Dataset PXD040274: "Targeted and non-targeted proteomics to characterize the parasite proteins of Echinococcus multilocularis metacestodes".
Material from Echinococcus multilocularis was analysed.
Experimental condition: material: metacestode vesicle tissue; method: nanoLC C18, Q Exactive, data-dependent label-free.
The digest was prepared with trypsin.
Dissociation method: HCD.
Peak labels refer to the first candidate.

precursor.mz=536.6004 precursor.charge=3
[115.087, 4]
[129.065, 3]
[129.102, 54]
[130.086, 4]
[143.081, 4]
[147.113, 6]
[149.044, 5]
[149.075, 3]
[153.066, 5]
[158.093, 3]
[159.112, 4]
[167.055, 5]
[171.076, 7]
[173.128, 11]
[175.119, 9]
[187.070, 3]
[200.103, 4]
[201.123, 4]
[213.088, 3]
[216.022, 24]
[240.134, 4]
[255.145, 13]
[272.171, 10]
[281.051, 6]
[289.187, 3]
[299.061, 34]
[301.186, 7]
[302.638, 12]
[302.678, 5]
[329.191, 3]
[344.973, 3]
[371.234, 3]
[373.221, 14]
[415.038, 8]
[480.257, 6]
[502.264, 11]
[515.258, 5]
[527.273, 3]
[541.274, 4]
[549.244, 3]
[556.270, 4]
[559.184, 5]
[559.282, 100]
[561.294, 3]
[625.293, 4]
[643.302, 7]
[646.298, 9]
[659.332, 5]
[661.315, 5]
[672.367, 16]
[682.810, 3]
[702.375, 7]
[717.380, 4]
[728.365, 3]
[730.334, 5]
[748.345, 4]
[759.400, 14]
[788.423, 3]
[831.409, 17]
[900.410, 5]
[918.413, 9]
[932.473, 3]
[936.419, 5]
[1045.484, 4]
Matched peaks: 175.119 [y1]; 272.171 [y2]; 373.221 [y3]; 502.264 [y4]; 559.282 [y5]; 672.367 [y6]; 759.400 [y7]; 661.315 [b6]; 748.345 [b7]; 936.419 [b9]; 158.093 [y1-NH3]; 255.145 [y2-NH3]; 541.274 [y5-H2O]; 240.134 [b2-NH3]; 556.270 [b5-H2O]; 643.302 [b6-H2O]; 730.334 [b7-H2O]; 918.413 [b9-H2O]; 173.128 [int. SI-CO]; 187.070 [int. GE]; 201.123 [int. SI]
Candidate sequences:
1) KQTESSSTSIGETPR [99%]
Modified residues: none | Formula: C64H110N20O28 | Mass error: -0.3 ppm | Matched intensity: 45% | Bond coverage: 9 of 14 | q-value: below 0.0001 | Protein's organism: Echinococcus multilocularis